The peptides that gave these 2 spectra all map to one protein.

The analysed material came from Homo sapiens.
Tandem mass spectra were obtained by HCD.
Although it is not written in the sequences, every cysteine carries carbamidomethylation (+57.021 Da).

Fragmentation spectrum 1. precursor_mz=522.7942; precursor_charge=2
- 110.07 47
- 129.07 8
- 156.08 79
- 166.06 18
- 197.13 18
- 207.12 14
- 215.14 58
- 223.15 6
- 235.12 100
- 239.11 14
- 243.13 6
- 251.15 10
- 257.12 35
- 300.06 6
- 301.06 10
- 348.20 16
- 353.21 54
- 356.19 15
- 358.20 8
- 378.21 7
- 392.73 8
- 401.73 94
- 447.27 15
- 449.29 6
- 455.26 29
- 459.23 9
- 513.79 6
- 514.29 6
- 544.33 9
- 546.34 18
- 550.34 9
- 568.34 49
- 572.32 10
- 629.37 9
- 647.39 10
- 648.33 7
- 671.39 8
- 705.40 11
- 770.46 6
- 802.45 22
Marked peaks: 156.08 y1 +H; 257.12 y2 +T; 356.19 y3 +V; 455.26 y4 +V; 568.34 y5 +I; 705.40 y6 +H; 353.21 y6++; 802.45 y7 +P; 401.73 y7++; 243.13 b2 +EI; 239.11 y2-H2O; 550.34 y5-H2O; 392.73 y7-H2O++; 459.23 b4-H2O; 572.32 b5-H2O; 671.39 b6-H2O; 770.46 b7-H2O; 215.14 a2; 513.79 p-H2O++; 207.12 int(PH-CO); 223.15 int(HI-CO); 235.12 int(PH); 251.15 int(HI); 348.20 int(IPH); 447.27 int(PHIV); 449.29 int(HIVV); 546.34 int(PHIVV); 647.39 int(PHIVVT); 110.07 imm H; 514.29 p-H2O++ isotope
First choice: EIPHIVVTH
Assignment confidence: 0.99

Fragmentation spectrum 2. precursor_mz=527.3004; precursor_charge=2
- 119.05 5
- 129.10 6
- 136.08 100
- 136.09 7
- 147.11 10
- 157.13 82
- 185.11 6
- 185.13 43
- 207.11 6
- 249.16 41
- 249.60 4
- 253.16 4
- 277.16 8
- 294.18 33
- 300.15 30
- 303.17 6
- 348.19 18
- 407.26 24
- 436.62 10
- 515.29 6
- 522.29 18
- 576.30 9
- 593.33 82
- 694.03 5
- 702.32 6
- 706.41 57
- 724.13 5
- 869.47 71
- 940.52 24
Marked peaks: 147.11 y1 +K; 294.18 y2 +F; 407.26 y3 +L; 522.29 y4 +D; 593.33 y5 +A; 706.41 y6 +L; 869.47 y7 +Y; 940.52 y8 +A; 185.13 b2 +LA; 348.19 b3 +Y; 129.10 y1-H2O; 277.16 y2-NH3; 576.30 y5-NH3; 157.13 a2; 300.15 int(LAD); 136.08 imm Y
First choice: LAYLADLFK
Assignment confidence: 0.99

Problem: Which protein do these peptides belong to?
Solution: Protein FAM200C (FAM200C, Q8IZ13).

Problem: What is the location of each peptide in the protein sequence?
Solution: EIPHIVVTH (262-270), LAYLADLFK (374-382).

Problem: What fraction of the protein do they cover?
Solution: The sequence coverage is 18 of 594 residues, equal to 3%.